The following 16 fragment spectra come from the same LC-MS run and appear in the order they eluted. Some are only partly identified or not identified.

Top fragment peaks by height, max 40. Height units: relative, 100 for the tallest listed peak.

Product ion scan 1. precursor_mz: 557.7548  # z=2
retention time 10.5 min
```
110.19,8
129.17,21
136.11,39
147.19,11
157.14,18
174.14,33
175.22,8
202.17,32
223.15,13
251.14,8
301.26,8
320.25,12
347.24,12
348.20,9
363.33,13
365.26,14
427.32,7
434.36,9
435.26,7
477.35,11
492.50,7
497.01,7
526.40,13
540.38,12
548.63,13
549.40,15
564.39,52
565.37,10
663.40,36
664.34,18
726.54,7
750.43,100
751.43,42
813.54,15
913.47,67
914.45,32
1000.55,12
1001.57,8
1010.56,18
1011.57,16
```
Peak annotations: 129.17 [y1-H2O], 136.11 [immonium Y], 147.19 [y1], 174.14 [a2], 202.17 [b2], 347.24 [b3-H2O], 363.33 [y3], 365.26 [b3], 434.36 [b4-H2O], 477.35 [y4], 548.63 [p-H2O++], 564.39 [y5], 565.37 [y5 isotope], 663.40 [y6], 664.34 [y6 isotope], 750.43 [y7], 751.43 [y7 isotope], 913.47 [y8], 914.45 [y8 isotope], 1000.55 [y9], 1001.57 [y9 isotope]
Candidate sequences:
  NSYSVSNSEK [99%]
Monoisotopic mass: 1113.4938 Da; Precursor neutral mass: 1113.495 Da

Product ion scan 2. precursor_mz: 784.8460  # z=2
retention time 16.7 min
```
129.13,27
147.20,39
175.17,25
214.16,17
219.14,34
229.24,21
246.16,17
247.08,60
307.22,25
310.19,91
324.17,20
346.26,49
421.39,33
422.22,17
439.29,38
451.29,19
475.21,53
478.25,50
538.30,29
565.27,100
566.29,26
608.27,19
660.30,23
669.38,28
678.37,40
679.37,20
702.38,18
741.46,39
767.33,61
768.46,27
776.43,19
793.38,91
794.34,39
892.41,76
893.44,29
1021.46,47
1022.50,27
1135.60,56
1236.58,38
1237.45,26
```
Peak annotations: 129.13 [y1-H2O], 147.20 [y1], 175.17 [b2], 214.16 [b3-H2O], 307.22 [y2], 421.39 [y3], 478.25 [y4], 565.27 [y5], 566.29 [y5 isotope], 660.30 [b7-NH3 or y6-H2O], 669.38 [y12++], 678.37 [y6], 679.37 [y6 isotope], 741.46 [y14++], 793.38 [y7], 794.34 [y7 isotope], 892.41 [y8], 893.44 [y8 isotope], 1021.46 [y9], 1022.50 [y9 isotope], 1135.60 [y10], 1236.58 [y11], 1237.45 [y11 isotope]
Candidate sequences:
  SSGTTNEVDISGNC[Carbamidomethyl]K [99%]
Monoisotopic mass: 1567.6784 Da; Precursor neutral mass: 1567.677 Da

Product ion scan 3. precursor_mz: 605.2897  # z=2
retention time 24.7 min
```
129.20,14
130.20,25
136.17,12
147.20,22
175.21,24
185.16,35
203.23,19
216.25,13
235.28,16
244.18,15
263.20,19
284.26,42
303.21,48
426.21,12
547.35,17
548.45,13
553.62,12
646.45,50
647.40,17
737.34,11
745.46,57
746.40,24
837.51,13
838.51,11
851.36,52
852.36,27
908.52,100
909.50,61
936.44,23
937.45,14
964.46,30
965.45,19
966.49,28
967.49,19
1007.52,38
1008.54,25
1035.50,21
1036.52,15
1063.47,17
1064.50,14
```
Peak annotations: 129.20 [y1-H2O], 130.20 [y1-NH3], 147.20 [y1], 216.25 [a2], 244.18 [b2], 737.34 [b6], 837.51 [y7], 851.36 [b7], 852.36 [b7 isotope], 936.44 [a8], 964.46 [b8], 965.45 [b8 isotope], 966.49 [y8], 967.49 [y8 isotope], 1035.50 [a9], 1063.47 [b9], 1064.50 [b9 isotope]
Candidate sequences:
  NEEEVNNLVK with a sodium ion in place of a proton (+21.982 Da) (unlocalised) [90%]
Precursor neutral mass: 1208.565 Da

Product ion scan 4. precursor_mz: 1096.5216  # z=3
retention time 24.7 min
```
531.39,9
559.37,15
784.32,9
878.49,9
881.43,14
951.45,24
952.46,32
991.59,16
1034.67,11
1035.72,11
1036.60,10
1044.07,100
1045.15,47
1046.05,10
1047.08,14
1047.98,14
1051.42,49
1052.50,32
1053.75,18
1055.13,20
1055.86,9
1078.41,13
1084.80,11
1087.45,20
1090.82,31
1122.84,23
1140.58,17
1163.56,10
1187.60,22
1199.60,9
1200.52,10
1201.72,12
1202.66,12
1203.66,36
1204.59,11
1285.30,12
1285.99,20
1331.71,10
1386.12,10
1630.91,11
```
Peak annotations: 559.37 [y5], 784.32 [y7], 881.43 [y8], 952.46 [y9], 991.59 [b20++], 1090.82 [p-H2O+++], 1122.84 [y22++], 1203.66 [b24++], 1285.99 [y25++], 1386.12 [y27++]
Candidate sequences:
  EEASTSLPTKPTQGASSASEPQEAPPKPAEDK and a sodium ion in place of a proton (+21.982 Da), position not fixed by the fragments [40%]
  another sequence or form [60%]
Precursor neutral mass: 3286.543 Da

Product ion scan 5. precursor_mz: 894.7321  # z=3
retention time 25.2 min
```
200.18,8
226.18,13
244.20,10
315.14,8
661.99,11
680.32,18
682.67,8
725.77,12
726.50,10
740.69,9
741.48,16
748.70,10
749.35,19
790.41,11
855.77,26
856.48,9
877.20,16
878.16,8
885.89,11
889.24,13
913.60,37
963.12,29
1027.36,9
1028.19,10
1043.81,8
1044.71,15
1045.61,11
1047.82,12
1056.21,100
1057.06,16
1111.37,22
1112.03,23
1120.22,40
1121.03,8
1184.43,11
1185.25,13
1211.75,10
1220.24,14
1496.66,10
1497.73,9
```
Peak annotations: 226.18 [b2-H2O], 244.20 [b2], 315.14 [b3], 661.99 [b18+++], 682.67 [y12++], 725.77 [y13++], 790.41 [y14++ or y21+++], 855.77 [y15++], 913.60 [y16++], 963.12 [y17++], 1027.36 [y18++], 1056.21 [y19++], 1120.22 [y20++], 1184.43 [y21++], 1220.24 [y22++]
Candidate sequences:
  ENAEQGEVDMESHRNAN[Deamidated]AEPAVQR [45%]
  ENAEQGEVDMESHRN[Deamidated]ANAEPAVQR [45%]
  another sequence or form [10%]
The site of the modification is ambiguous.
Precursor neutral mass: 2681.174 Da

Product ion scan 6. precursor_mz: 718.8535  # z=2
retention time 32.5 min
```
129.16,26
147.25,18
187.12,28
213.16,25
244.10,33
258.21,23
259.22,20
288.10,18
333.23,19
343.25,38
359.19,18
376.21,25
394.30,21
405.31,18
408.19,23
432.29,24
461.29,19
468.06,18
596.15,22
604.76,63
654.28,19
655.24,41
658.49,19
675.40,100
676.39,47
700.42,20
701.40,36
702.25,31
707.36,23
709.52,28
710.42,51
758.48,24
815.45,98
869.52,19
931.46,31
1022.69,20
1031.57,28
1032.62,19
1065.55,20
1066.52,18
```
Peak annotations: 129.16 [y1-H2O], 147.25 [y1], 258.21 [y2-NH3], 408.19 [y3-H2O], 596.15 [b6-H2O], 654.28 [y12++], 710.42 [y6], 1065.55 [y10]
Candidate sequences:
  EELGQGLQGVEQK plus a sodium ion in place of a proton (+21.982 Da), site not determined [40%]
  another sequence or form [60%]
Precursor neutral mass: 1435.692 Da

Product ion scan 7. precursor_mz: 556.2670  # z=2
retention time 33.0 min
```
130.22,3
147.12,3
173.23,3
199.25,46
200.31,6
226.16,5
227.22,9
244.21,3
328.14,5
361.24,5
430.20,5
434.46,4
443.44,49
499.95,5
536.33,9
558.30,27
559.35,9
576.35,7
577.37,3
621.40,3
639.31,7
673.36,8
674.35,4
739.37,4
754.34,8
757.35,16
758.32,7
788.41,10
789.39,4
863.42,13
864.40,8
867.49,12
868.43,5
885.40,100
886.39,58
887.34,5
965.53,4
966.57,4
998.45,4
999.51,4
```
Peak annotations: 130.22 [y1-NH3], 147.12 [y1], 199.25 [a2], 227.22 [b2], 443.44 [y7++], 499.95 [y8++], 536.33 [y4], 558.30 [b5-H2O], 559.35 [b5-H2O isotope], 576.35 [b5], 577.37 [b5 isotope], 673.36 [b6], 674.35 [b6 isotope], 788.41 [y6], 789.39 [y6 isotope], 867.49 [y7-H2O], 885.40 [y7], 886.39 [y7 isotope], 965.53 [b8], 998.45 [y8]
Candidate sequences:
  LLPDDPYEK, carrying a sodium ion in place of a proton (+21.982 Da) at an undetermined site [90%]
Precursor neutral mass: 1110.519 Da

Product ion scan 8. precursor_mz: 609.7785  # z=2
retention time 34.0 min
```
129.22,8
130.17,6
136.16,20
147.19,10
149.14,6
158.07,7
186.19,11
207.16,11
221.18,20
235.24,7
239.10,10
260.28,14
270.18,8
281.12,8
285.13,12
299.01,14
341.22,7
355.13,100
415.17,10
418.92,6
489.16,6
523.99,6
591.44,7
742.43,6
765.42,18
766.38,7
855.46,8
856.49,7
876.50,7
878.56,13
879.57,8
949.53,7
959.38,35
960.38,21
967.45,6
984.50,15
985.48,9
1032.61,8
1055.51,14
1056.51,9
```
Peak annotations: 129.22 [y1-H2O], 147.19 [y1], 207.16 [a2], 235.24 [b2], 260.28 [y2], 742.43 [y6], 855.46 [y7], 959.38 [b8], 960.38 [b8 isotope], 967.45 [y8-NH3], 984.50 [y8], 985.48 [y8 isotope], 1055.51 [y9], 1056.51 [y9 isotope]
Candidate sequences:
  YAELSEEDLK with a sodium ion in place of a proton (+21.982 Da) (unlocalised) [90%]
Precursor neutral mass: 1217.542 Da

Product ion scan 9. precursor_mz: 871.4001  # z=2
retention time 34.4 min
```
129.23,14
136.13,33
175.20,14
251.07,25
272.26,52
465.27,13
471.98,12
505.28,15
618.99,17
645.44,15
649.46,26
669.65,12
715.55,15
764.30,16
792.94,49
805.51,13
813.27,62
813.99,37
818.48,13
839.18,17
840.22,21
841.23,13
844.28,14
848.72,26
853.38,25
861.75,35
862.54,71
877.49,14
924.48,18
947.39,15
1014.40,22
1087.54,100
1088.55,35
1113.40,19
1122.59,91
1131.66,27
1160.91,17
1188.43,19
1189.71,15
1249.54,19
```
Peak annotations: 175.20 [y1], 251.07 [b2], 505.28 [y4], 645.44 [y12++], 649.46 [y6], 764.30 [y7], 862.54 [p-H2O++], 877.49 [y8], 1087.54 [y10], 1088.55 [y10 isotope], 1188.43 [y11]
Candidate sequences:
  YSSDTTPLLN[Deamidated]GSSQDR [85%]
  another sequence or form [15%]
Monoisotopic mass: 1740.7802 Da; Precursor neutral mass: 1740.786 Da

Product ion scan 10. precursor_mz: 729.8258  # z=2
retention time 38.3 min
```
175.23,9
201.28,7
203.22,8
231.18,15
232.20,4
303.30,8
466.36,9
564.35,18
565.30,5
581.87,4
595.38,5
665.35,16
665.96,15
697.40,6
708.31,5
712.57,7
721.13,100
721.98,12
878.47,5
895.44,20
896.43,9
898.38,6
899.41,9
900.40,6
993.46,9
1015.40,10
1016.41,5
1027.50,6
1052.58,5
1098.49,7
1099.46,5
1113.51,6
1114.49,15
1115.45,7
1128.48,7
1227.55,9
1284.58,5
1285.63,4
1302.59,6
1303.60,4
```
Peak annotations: 175.23 [y1], 201.28 [b2], 232.20 [y2], 466.36 [y4], 564.35 [b5], 565.30 [b5 isotope], 595.38 [y5], 665.35 [y12++], 721.13 [p-H2O++], 878.47 [y8-NH3], 895.44 [y8], 896.43 [y8 isotope], 993.46 [b9], 1015.40 [y9-NH3], 1016.41 [y9-NH3 isotope], 1128.48 [y10-NH3], 1227.55 [b11], 1284.58 [b12], 1285.63 [b12 isotope]
Candidate sequences:
  EALIDNGEEFSGR, carrying a sodium ion in place of a proton (+21.982 Da) at an undetermined site [90%]
Precursor neutral mass: 1457.637 Da

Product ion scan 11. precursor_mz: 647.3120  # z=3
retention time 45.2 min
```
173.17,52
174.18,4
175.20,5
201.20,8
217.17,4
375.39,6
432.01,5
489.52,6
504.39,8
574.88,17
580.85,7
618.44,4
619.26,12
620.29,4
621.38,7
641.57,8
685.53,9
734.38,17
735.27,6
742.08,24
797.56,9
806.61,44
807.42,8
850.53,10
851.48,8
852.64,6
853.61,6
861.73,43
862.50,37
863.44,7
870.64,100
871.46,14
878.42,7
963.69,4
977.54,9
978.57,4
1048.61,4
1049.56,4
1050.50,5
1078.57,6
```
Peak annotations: 173.17 [a2], 175.20 [y1], 201.20 [b2], 375.39 [y3], 432.01 [y7++], 504.39 [y4], 574.88 [y14-H2O+++], 619.26 [y5], 620.29 [y5 isotope], 621.38 [y10++], 641.57 [p-H2O+++], 685.53 [y11++], 734.38 [y6], 735.27 [y6 isotope], 742.08 [y12++], 797.56 [y13-H2O++], 806.61 [y13++], 850.53 [b7], 861.73 [y14-H2O++], 862.50 [y7], 863.44 [y7 isotope], 870.64 [y14++], 963.69 [b8], 977.54 [y8], 978.57 [y8 isotope], 1078.57 [b9]
Candidate sequences:
  SIQEIQELDKDDESLR + a sodium ion in place of a proton (+21.982 Da) (site open) [90%]
Precursor neutral mass: 1938.914 Da

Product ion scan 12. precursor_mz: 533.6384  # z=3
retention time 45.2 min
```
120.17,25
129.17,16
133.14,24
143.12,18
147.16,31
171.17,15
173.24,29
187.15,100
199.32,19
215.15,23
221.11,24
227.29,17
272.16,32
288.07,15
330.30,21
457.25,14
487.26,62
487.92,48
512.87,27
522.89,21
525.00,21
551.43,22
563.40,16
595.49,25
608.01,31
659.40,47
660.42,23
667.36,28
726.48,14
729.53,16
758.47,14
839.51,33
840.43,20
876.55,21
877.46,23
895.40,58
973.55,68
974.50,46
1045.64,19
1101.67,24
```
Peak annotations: 120.17 [immonium F], 187.15 [a2], 215.15 [b2], 272.16 [y2 or b3], 457.25 [y4], 487.26 [y8++], 522.89 [y9++], 551.43 [y10++], 608.01 [y11++], 729.53 [y6], 876.55 [y7], 973.55 [y8], 974.50 [y8 isotope], 1101.67 [y10]
Candidate sequences:
  TIGIIGAPFSK[Carbamidomethyl]GQPR [70%]
  another sequence or form [30%]
Precursor neutral mass: 1597.893 Da

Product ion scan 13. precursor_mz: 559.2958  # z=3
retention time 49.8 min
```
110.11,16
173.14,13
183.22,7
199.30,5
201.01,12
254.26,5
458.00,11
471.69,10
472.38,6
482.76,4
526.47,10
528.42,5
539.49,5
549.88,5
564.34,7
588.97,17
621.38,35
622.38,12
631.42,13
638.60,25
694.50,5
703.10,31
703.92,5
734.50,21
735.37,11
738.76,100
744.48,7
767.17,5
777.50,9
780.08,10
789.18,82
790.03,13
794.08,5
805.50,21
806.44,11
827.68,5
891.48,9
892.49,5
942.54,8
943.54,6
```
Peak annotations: none
Candidate sequences: unassigned
Precursor neutral mass: 1674.866 Da

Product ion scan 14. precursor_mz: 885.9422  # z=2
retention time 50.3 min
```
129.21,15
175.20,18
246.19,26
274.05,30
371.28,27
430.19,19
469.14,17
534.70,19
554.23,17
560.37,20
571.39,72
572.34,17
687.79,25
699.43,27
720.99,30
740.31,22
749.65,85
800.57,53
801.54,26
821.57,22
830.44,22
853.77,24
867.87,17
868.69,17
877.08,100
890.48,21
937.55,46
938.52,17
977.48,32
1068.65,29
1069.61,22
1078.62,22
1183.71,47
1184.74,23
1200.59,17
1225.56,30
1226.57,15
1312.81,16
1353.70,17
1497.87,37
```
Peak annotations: 175.20 [y1], 246.19 [a2], 274.05 [b2], 534.70 [y8++], 560.37 [a6], 571.39 [y4], 572.34 [y4 isotope], 699.43 [y5], 720.99 [y12++], 749.65 [y13++], 800.57 [y6], 801.54 [y6 isotope], 877.08 [p-H2O++], 937.55 [y7], 938.52 [y7 isotope], 1068.65 [y8], 1069.61 [y8 isotope], 1183.71 [y9], 1184.74 [y9 isotope], 1200.59 [b11], 1353.70 [y11], 1497.87 [y13]
Candidate sequences:
  SWGSGLDMHTKPWIR [99%]
Monoisotopic mass: 1769.8672 Da; Precursor neutral mass: 1769.870 Da

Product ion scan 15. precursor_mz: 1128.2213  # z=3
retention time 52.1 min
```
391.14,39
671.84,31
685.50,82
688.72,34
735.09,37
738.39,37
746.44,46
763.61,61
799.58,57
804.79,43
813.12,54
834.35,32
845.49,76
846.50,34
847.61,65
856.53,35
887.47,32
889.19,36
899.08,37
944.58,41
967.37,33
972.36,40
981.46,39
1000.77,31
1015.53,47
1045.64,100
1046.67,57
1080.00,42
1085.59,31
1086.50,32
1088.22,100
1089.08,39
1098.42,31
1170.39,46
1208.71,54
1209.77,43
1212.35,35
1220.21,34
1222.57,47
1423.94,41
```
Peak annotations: 685.50 [b11++], 735.09 [b12++], 738.39 [b6], 746.44 [y7], 763.61 [b13++], 845.49 [y8], 846.50 [y8 isotope], 856.53 [b15++], 944.58 [y9], 1045.64 [y10], 1046.67 [y10 isotope], 1085.59 [b9], 1088.22 [b19++], 1208.71 [y11], 1209.77 [y11 isotope], 1220.21 [b21++], 1222.57 [b10]
Candidate sequences:
  FTC[Carbamidomethyl]SGK[Carbamidomethyl]PIHHFVGVSTFSQYTVVDENAVAK [30%]
  FTC[Carbamidomethyl]SGKPIH[Carbamidomethyl]HFVGVSTFSQYTVVDENAVAK [5%]
  another sequence or form [65%]
The site of the modification is ambiguous.
Precursor neutral mass: 3381.642 Da

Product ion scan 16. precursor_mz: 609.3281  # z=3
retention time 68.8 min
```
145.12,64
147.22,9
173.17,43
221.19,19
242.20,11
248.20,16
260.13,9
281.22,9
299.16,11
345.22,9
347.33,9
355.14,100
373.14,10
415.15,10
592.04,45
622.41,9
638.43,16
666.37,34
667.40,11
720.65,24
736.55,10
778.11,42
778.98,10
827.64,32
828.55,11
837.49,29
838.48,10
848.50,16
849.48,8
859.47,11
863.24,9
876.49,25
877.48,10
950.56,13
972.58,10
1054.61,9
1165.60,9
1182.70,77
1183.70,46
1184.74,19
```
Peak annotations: none
Candidate sequences: not identified
Precursor neutral mass: 1824.962 Da

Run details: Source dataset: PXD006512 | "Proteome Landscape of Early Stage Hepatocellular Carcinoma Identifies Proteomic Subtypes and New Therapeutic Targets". The origin of the sample is Homo sapiens. Tissue lysed in T-PER, FASP tryptic digestion, high-pH reversed-phase tip fractionation into 6 fractions; nanoLC (C18, 78 min gradient) on Orbitrap Fusion, label-free DDA with HCD and ion-trap MS2. Proteolytic enzyme: trypsin. Fragmentation was carried out by HCD, with Orbitrap Fusion as the instrument. Expect fragment mass errors of up to 0.5 m/z.